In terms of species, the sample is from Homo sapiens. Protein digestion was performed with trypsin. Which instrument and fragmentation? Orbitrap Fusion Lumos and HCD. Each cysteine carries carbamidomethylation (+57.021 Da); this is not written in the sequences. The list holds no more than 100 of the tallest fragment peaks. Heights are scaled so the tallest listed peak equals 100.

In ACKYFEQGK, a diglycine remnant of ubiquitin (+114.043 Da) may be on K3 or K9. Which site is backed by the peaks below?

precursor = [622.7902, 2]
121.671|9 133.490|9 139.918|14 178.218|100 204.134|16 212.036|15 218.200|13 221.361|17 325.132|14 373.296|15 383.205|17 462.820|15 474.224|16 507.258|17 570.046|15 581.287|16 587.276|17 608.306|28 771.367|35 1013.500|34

K3 fits y2 at 204.134, y5 at 608.306 and y6 at 771.367; the alternative, K9, fails to. The modified site is K3, giving ACK[GG]YFEQGK.

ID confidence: very high
Peak assignments: [(204.134, "y2"), (507.258, "y7(2+)"), (587.276, "y8(2+)"), (608.306, "y5"), (771.367, "y6"), (1013.500, "y7")]